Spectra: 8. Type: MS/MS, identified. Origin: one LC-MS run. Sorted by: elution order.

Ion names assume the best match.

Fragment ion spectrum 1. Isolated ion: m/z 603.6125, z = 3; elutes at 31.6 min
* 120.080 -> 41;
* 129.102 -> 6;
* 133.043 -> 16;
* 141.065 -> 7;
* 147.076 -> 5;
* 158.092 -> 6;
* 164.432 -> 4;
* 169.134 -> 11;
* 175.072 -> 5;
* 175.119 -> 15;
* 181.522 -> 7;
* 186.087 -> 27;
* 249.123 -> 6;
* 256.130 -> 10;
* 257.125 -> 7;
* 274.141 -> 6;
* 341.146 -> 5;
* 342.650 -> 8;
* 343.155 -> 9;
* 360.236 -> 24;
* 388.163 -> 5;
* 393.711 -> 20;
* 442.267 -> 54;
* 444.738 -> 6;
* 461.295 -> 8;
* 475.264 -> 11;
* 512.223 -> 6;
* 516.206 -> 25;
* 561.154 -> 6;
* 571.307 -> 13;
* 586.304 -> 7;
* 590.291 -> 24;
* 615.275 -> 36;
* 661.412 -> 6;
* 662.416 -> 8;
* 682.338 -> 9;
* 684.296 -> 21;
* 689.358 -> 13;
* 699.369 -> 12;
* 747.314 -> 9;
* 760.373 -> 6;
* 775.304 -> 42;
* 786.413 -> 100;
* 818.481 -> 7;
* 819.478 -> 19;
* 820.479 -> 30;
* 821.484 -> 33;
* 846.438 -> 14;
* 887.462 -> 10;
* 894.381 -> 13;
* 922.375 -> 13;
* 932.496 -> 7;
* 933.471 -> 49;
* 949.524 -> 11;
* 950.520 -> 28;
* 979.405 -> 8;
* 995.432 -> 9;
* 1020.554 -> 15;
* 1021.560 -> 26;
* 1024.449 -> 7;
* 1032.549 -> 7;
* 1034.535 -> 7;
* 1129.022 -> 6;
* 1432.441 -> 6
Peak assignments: imm(F) (120.080) | imm(C(cam)) (133.043) | y1-NH3 (158.092) | y1 (175.119) | y3 (360.236) | y7^2 (393.711) | y4 (475.264) | b4 (516.206) | y5 (590.291) | b5 (615.275) | y6 (689.358) | a6 (747.314) | b6 (775.304) | y7 (786.413) | y8 (887.462) | a7 (894.381) | b7 (922.375) | y9 (1034.535)
Candidate peptides:
1. RDDEVC[Carbamidomethyl]FTPVDDGKR - firm
Explained intensity: 43%
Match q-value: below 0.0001
Precursor neutral mass: 1807.816 Da
Another precursor seems to contribute: SSVSFQEPPTK (2+, m/z 603.80): b2 (175.072) | b3 (274.141) | y4 (442.267) | y5 (571.307) | y6 (699.369) | y7 (846.438) | y8 (933.471)

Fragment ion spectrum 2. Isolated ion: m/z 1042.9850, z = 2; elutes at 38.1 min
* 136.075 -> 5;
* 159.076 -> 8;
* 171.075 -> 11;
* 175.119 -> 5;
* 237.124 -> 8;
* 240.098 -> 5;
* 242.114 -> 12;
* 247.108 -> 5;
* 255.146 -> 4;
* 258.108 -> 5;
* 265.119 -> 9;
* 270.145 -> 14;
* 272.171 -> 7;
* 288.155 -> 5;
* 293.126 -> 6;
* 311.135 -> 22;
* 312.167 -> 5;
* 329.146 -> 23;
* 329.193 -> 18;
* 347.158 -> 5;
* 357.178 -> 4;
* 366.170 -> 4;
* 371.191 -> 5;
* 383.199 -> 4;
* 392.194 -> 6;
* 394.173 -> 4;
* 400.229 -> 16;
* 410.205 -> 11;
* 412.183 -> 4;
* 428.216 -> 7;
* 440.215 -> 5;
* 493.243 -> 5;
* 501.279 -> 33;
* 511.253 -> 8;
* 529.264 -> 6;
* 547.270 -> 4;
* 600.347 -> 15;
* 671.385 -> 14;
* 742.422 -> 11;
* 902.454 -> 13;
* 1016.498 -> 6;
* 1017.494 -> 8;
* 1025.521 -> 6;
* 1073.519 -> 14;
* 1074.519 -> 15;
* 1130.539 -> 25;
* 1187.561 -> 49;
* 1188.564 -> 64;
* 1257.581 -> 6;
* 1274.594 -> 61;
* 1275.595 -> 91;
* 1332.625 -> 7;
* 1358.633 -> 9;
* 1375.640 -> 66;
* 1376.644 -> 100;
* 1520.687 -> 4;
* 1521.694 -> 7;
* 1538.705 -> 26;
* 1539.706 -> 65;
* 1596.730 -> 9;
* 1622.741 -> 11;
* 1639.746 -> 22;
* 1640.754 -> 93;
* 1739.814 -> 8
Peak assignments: imm(Y) (136.075) | b2 (159.076) | y1 (175.119) | internal-TY-CO (237.124) | b3-H2O (242.114) | internal-TY-H2O (247.108) | y2-NH3 (255.146) | internal-TY (265.119) | internal-TSV-H2O (270.145) | y2 (272.171) | internal-TSV (288.155) | y3-NH3 (312.167) | b4-H2O (329.146) | y3 (329.193) | b4 (347.158) | y4 (400.229) | b5-H2O (428.216) | y5 (501.279) | b6-H2O (529.264) | b6 (547.270) | y6 (600.347) | y7 (671.385) | y8 (742.422) | y9 (902.454) | y10 (1016.498) | y10 iso1 (1017.494) | y11 (1073.519) | y11 iso1 (1074.519) | y12 (1130.539) | y13 (1187.561) | y13 iso1 (1188.564) | y14 (1274.594) | y14 iso1 (1275.595) | y15 (1375.640) | y15 iso1 (1376.644) | y16-H2O (1520.687) | y16-H2O iso1 (1521.694) | y16 (1538.705) | y17 (1639.746)
Candidate peptides:
1. ASTSVTYTSGGGNC[Carbamidomethyl]AAVTAGPR - firm
Explained intensity: 72%
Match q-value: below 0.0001
Precursor neutral mass: 2083.955 Da

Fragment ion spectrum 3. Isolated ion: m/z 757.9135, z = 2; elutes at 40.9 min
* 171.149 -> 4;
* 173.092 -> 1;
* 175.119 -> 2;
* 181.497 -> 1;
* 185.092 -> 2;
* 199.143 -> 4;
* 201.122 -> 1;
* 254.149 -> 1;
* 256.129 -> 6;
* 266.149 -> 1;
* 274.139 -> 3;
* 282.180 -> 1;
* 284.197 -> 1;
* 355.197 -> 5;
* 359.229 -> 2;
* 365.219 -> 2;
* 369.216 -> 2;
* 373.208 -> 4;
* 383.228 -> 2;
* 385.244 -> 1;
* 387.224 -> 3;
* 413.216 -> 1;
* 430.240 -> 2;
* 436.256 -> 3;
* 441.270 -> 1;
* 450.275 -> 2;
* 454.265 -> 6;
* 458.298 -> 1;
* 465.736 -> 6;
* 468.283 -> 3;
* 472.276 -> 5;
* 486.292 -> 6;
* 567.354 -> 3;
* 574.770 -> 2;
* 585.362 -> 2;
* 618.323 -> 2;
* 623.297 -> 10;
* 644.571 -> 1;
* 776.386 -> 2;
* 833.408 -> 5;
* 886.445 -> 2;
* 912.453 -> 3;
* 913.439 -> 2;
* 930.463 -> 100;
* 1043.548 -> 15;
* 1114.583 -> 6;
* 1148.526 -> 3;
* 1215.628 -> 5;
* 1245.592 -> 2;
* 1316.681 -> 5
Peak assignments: a2 (171.149) | internal-TA (173.092) | y1 (175.119) | internal-SP (185.092) | b2 (199.143) | internal-VT (201.122) | internal-SPA (256.129) | internal-TTA (274.139) | b3-H2O (282.180) | internal-VTTA (373.208) | b4-H2O (383.228) | internal-TTAL (387.224) | y4-NH3 (413.216) | y4 (430.240) | b5-H2O (454.265) | y10^2 (465.736) | b5 (472.276) | b6-H2O (567.354) | b6 (585.362) | y6 (618.323) | y8 (776.386) | y9 (833.408) | y10-H2O (912.453) | y10-NH3 (913.439) | y10 (930.463) | y11 (1043.548) | y12 (1114.583) | y13 (1215.628) | y14 (1316.681)
Candidate peptides:
1. VVTTALPGGTTSPASR - firm
Explained intensity: 80%
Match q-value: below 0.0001
Precursor neutral mass: 1513.812 Da

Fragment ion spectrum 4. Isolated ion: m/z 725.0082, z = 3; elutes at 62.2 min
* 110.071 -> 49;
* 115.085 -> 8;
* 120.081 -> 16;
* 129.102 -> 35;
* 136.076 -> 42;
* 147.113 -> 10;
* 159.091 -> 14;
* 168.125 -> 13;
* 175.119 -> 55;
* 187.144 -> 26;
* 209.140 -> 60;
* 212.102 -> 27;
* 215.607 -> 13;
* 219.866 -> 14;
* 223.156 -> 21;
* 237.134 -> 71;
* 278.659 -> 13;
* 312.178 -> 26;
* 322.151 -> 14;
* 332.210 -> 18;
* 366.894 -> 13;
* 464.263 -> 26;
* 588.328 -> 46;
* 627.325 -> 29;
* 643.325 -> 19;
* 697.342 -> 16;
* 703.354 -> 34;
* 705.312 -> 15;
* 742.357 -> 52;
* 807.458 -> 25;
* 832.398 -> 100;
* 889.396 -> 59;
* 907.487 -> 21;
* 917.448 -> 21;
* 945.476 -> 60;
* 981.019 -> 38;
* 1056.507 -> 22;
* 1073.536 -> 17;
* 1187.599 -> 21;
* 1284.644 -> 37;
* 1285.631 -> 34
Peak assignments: imm(H) (110.071) | imm(Y) (136.076) | y1 (175.119) | a2 (209.140) | internal-PN (212.102) | b2 (237.134) | y2 (312.178) | b3-H2O (332.210) | b4 (464.263) | y4 (588.328) | b5 (627.325) | y5 (703.354) | b6 (742.357) | y6 (832.398) | b7 (889.396) | y7 (945.476) | y8-NH3 (1056.507) | y8 (1073.536) | y9 (1187.599) | y10 (1284.644)
Candidate peptides:
1. HVINYDM[Oxidation]PNQIEDYIHR - firm
Explained intensity: 68%
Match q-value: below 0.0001
Precursor neutral mass: 2172.003 Da

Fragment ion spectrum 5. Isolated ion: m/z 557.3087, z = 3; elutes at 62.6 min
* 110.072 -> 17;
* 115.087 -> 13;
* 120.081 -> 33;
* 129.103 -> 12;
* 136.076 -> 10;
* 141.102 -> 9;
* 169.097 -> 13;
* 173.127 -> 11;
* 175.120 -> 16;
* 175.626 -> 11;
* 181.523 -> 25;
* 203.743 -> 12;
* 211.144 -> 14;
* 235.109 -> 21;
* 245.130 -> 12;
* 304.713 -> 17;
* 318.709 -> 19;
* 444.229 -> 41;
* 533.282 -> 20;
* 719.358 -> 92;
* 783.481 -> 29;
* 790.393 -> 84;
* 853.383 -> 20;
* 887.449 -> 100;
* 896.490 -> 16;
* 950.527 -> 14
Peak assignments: imm(F) (120.081) | internal-PA-CO (141.102) | internal-PA (169.097) | a2 (173.127) | y1 (175.120) | internal-PL (211.144) | internal-PF (245.130) | b6^2 (318.709) | y8^2 (444.229) | y4 (533.282) | y6 (719.358) | b7 (783.481) | y7 (790.393) | y8 (887.449)
Candidate peptides:
1. VTKPLPFPAGEMQVR - good
Explained intensity: 73%
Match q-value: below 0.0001
Precursor neutral mass: 1668.904 Da

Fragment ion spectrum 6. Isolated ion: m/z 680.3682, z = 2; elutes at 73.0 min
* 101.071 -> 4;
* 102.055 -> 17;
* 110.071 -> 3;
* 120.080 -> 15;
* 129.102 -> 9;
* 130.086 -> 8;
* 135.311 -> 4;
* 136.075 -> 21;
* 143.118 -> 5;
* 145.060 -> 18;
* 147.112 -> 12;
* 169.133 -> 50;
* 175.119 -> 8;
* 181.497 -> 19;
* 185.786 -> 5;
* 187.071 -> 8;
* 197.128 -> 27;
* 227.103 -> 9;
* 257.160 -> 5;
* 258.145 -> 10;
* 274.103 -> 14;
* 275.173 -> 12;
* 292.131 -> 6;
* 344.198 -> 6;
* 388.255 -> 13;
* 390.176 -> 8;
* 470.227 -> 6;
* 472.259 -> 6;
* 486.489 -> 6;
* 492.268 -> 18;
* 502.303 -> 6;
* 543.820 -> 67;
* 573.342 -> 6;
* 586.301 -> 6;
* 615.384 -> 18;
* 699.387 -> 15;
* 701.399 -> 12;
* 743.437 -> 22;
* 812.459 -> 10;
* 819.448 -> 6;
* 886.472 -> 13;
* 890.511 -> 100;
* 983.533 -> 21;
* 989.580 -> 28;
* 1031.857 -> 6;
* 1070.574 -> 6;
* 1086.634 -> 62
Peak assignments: imm(Q) (101.071) | imm(E) (102.055) | imm(F) (120.080) | y1-H2O (129.102) | y1-NH3 (130.086) | b2 (145.060) | y1 (147.112) | internal-PV-CO (169.133) | internal-GE (187.071) | internal-PV (197.128) | internal-EP (227.103) | y2-H2O (257.160) | y2-NH3 (258.145) | b3 (274.103) | y2 (275.173) | internal-PVF (344.198) | y3 (388.255) | internal-FQN (390.176) | b5 (470.227) | internal-PVFQ (472.259) | y9^2 (543.820) | internal-PVFQN (586.301) | y5 (615.384) | internal-PVFQNL (699.387) | y6 (743.437) | y7 (890.511) | y8 (989.580) | y9 (1086.634)
Candidate peptides:
1. SGEPVFQNLLQK - firm
Explained intensity: 76%
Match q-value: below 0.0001
Precursor neutral mass: 1358.722 Da

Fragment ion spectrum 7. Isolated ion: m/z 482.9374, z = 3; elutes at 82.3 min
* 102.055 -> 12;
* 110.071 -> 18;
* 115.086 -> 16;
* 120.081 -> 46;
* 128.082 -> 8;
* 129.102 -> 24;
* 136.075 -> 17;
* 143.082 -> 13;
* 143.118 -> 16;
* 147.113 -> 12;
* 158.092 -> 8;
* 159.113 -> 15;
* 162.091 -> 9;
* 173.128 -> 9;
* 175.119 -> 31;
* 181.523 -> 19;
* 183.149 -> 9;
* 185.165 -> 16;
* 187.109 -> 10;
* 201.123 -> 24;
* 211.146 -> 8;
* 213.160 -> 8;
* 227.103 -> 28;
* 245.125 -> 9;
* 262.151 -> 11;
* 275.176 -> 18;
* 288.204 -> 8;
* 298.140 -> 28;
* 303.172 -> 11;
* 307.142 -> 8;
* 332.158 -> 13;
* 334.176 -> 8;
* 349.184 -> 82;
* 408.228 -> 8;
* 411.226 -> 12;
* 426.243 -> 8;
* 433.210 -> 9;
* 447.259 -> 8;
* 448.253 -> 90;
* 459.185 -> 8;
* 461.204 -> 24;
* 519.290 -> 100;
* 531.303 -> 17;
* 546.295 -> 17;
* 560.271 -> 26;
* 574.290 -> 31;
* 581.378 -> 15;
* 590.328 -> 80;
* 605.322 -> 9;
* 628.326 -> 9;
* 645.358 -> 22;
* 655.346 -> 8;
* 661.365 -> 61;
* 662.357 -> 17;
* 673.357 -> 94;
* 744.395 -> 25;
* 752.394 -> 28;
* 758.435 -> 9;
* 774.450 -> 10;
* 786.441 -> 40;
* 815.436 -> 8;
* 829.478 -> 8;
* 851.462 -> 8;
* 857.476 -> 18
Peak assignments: imm(E) (102.055) | internal-AA-CO (115.086) | imm(Y) (136.075) | internal-AA (143.082) | y1-NH3 (158.092) | internal-VS-CO (159.113) | y1 (175.119) | a2 (183.149) | internal-VL-CO (185.165) | internal-VS (187.109) | b2 (211.146) | internal-VL (213.160) | internal-PE (227.103) | y2-NH3 (245.125) | y2 (262.151) | internal-PEA (298.140) | y3-NH3 (332.158) | internal-AYV (334.176) | y3 (349.184) | b4 (411.226) | internal-AYVL (447.259) | y4 (448.253) | internal-PEAY (461.204) | y5 (519.290) | a5 (546.295) | internal-PEAYV (560.271) | b5 (574.290) | y6 (590.328) | a6 (645.358) | b6-H2O (655.346) | y7 (661.365) | b6 (673.357) | y8 (774.450) | b7 (786.441) | b8 (857.476)
Candidate peptides:
1. LPEAYVLAAAVSSR - firm
Explained intensity: 70%
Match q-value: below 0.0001
Precursor neutral mass: 1445.790 Da

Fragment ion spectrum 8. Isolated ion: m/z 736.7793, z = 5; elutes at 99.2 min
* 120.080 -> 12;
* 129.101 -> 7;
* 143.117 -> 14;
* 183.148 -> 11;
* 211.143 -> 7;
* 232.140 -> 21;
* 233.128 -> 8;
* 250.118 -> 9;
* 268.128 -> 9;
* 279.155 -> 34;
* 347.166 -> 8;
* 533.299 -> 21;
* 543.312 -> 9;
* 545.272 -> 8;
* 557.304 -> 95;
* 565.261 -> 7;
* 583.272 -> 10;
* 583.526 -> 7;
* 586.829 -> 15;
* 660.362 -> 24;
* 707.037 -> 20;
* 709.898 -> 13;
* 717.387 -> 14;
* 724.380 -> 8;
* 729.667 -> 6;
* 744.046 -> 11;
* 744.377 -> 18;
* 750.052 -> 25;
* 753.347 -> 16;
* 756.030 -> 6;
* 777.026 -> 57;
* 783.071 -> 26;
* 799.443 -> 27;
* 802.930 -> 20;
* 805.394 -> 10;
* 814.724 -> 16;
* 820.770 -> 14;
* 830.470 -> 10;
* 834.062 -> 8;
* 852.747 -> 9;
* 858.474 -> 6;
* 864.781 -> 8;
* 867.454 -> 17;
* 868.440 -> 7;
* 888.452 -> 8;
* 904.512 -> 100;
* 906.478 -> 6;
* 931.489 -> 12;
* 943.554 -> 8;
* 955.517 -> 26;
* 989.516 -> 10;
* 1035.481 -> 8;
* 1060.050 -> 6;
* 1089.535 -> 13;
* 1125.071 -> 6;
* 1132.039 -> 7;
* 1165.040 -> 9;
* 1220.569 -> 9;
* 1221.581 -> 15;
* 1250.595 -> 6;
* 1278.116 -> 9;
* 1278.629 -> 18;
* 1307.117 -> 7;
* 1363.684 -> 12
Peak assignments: imm(F) (120.080) | y9^2 (543.312) | b11^2 (545.272) | y10^2 (586.829) | y11^2 (660.362) | y19^3 (707.037) | y12^2 (709.898) | y20^3 (750.052) | y21^3 (783.071) | y14^2 (802.930) | y22^3 (820.770) | y15^2 (867.454) | y16^2 (931.489) | y19^2 (1060.050) | b11 (1089.535) | b12 (1220.569)
Candidate peptides:
1. SSGEEKLTSVAMLVEAADKEGEVFSGPVYLRPQR - good
Explained intensity: 24%
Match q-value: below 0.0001
Precursor neutral mass: 3678.860 Da

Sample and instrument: Sample from Toxoplasma gondii ME49. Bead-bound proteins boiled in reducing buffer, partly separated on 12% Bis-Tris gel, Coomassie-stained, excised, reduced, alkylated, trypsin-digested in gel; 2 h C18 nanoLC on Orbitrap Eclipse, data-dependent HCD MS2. The sample: strain: ME49; extract: in-gel tryptic digest. Proteolysis was carried out with trypsin. What were the spectra measured on? Orbitrap Eclipse.